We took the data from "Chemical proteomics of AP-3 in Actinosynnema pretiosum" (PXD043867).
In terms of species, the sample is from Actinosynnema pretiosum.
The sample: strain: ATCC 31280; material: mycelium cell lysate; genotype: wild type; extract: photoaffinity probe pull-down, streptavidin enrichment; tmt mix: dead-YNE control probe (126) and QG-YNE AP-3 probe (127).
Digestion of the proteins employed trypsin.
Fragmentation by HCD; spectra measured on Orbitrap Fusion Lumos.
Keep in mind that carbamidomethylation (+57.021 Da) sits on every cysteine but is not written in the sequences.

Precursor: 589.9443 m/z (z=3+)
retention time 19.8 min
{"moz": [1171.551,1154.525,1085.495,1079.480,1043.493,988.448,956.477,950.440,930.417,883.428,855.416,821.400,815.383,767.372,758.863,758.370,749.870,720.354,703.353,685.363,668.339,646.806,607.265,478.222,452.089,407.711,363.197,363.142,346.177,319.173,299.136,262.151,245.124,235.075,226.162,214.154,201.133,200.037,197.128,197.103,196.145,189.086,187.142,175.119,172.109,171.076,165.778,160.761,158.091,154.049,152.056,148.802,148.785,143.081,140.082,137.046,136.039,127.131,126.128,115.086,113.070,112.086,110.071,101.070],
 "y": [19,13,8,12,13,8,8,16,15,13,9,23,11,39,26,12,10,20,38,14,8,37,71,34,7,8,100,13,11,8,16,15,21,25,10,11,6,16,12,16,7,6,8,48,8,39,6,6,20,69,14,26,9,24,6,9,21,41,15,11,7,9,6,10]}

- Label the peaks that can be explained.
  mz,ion
175.12,y1 +R
262.15,y2 +S
363.20,y3 +T
478.22,y4 +D
607.27,y5 +E
720.35,y6 +I
821.40,y7 +T
950.44,y8 +E
1079.48,y9 +E
646.81,y11++ +GR
703.35,y12++ +L
767.37,y13++ +Q
235.08,b2 +SM(ox)
158.09,y1-NH3
245.12,y2-NH3
346.18,y3-NH3
758.37,y13-H2O++
758.86,y13-NH3++
171.08,b2-CH4SO
299.14,b3-CH4SO
883.43,b8-CH4SO
189.09,TS internal
101.07,Imm-Q
112.09,Imm-R-NH3

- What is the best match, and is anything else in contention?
  SM(ox)QLGREETIEDTSR
Assignment confidence: 99%